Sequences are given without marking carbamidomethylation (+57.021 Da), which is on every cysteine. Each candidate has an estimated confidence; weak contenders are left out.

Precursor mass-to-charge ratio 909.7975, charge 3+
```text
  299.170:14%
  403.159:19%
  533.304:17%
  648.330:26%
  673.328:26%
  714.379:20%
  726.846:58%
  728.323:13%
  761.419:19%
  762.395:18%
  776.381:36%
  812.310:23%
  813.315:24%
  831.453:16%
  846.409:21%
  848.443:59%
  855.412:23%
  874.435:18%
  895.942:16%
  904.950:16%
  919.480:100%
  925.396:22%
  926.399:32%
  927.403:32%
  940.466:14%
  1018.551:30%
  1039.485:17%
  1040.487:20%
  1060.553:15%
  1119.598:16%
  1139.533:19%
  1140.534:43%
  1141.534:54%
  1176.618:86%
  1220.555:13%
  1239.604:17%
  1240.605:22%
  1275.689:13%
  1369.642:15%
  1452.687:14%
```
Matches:
  IKRPESYWYNDVGTVASIDTSGIR (prob. 0.90)
Modified residues: none; Calculated mass: 2726.3664 Da; Precursor mass error: +1.6 ppm; Share of listed intensity explained: 54%; Cleavages seen: 10 of 23; Precursor neutral mass: 2726.371 Da; Stretches of unproven order: I1-W8, Y9-D11, T20-R24
Annotated peaks:
```text
  299.170:14% none
  403.159:19% none
  533.304:17% y(5)
  648.330:26% y(6)
  673.328:26% none
  714.379:20% none
  726.846:58% b(11)^2
  728.323:13% none
  761.419:19% y(7)
  762.395:18% none
  776.381:36% b(12)^2
  812.310:23% none
  813.315:24% none
  831.453:16% none
  846.409:21% b(14)-18^2
  848.443:59% y(8)
  855.412:23% b(14)^2
  874.435:18% none
  895.942:16% b(15)-18^2
  904.950:16% b(15)^2
  919.480:100% y(9)
  925.396:22% none
  926.399:32% none
  927.403:32% none
  940.466:14% b(16)^2
  1018.551:30% y(10)
  1039.485:17% none
  1040.487:20% none
  1060.553:15% b(8)
  1119.598:16% y(11)
  1139.533:19% none
  1140.534:43% none
  1141.534:54% none
  1176.618:86% y(12)
  1220.555:13% none
  1239.604:17% none
  1240.605:22% none
  1275.689:13% y(13)
  1369.642:15% none
  1452.687:14% b(11)
```

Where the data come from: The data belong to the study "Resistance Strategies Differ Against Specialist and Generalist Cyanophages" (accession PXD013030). Experimental condition: organism: Synechococcus; treatment: cyanophage infection. Proteins were cut into peptides with trypsin. Fragmentation was carried out by HCD, with Q Exactive as the instrument.